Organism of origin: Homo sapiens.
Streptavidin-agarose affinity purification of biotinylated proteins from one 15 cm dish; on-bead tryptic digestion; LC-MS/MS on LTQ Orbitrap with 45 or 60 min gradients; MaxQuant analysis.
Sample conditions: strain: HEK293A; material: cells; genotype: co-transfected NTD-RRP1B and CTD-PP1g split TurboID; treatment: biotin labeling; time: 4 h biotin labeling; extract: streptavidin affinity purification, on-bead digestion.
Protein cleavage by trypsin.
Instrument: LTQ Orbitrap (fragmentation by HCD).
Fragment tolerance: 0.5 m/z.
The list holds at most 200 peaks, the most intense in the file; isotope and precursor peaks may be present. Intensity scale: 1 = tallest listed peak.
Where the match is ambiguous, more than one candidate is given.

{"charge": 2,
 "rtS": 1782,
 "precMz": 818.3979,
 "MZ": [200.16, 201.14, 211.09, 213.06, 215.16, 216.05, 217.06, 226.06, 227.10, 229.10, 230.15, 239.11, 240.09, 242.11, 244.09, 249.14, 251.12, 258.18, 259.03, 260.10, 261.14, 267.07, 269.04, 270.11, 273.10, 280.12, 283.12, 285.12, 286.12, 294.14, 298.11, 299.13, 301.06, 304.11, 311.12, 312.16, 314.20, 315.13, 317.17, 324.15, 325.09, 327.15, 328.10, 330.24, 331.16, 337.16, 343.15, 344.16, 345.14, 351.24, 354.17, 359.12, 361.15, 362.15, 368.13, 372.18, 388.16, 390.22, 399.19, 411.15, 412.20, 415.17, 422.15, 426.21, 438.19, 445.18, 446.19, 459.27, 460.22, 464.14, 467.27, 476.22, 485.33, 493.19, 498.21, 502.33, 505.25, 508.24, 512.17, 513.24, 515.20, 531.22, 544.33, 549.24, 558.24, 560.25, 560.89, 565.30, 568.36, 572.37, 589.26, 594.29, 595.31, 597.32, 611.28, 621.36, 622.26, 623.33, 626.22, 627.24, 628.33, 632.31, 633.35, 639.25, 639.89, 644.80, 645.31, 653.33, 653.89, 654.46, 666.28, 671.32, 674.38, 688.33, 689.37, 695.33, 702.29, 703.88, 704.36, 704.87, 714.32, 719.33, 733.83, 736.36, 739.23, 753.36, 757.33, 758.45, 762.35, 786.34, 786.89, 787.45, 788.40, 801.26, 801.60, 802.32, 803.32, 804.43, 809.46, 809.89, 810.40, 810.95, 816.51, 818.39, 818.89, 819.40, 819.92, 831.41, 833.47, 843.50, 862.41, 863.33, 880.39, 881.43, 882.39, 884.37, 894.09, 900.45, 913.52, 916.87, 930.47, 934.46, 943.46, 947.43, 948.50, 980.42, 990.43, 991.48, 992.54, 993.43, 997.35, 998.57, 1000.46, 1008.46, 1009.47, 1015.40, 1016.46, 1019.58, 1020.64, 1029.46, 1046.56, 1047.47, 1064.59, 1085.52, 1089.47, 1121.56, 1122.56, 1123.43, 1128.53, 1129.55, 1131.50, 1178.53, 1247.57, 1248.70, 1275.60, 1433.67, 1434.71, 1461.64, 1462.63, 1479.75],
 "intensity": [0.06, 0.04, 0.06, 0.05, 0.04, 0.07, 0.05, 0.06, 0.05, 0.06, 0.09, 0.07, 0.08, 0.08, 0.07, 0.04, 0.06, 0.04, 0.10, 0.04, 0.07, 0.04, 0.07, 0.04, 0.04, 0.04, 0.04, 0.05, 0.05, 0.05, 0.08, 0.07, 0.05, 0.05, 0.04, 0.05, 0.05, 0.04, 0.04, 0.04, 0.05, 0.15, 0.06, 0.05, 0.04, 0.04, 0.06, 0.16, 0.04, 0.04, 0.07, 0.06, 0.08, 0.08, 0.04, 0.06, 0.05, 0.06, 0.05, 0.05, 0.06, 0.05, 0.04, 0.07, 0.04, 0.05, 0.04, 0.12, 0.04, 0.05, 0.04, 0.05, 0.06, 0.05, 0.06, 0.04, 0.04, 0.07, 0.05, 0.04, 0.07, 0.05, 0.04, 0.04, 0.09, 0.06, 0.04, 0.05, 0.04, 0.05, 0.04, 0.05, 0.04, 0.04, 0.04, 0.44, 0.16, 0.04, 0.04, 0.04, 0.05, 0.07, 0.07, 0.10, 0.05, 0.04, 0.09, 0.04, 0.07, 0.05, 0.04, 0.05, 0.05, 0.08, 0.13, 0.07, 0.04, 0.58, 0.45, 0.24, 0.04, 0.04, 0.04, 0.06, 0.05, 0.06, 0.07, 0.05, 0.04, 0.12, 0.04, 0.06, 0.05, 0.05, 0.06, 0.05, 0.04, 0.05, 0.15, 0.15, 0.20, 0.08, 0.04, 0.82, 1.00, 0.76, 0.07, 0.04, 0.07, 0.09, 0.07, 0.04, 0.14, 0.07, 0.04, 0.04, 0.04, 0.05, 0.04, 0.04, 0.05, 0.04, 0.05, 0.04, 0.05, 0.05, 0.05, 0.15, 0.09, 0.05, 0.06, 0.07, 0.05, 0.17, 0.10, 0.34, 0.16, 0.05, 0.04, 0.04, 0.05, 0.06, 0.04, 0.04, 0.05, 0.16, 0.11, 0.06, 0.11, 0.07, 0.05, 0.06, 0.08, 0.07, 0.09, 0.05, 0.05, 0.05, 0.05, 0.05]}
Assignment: NDERLQGSDLFWR
P(correct): 99%
Also possible: n/a
Modifications: none; Theoretical neutral mass: 1634.7801 Da; Error: +0.7 ppm; Bond coverage: 11 of 12; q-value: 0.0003; From protein: Nucleolar protein 8 (NOL8, Q76FK4); Location: 1119-1131; Protein's organism: Homo sapiens; Residues the ladder does not order: N1-D2
Peak labels: {"213.06": "b2-NH3", "230.15": "b2", "343.15": "y2-H2O", "344.16": "y2-NH3", "359.12": "b3", "361.15": "y2", "412.20": "y6++", "498.21": "b4-NH3", "508.24": "y3", "515.20": "b4", "611.28": "b5-NH3", "621.36": "y4", "622.26": "y4 M+1", "628.33": "b5", "703.88": "y11++", "719.33": "y5-NH3", "736.36": "y5", "739.23": "b6-NH3", "809.46": "p-H2O++", "862.41": "y7-H2O", "880.39": "y7", "881.43": "y7 M+1", "900.45": "b8", "990.43": "y8-H2O", "991.48": "y8-NH3", "992.54": "y8-NH3 M+1", "1008.46": "y8", "1009.47": "y8 M+1", "1015.40": "b9", "1016.46": "b9 M+1", "1121.56": "y9", "1122.56": "y9 M+1", "1128.53": "b10", "1129.55": "b10 M+1", "1275.60": "b11", "1461.64": "b12", "1462.63": "b12 M+1"}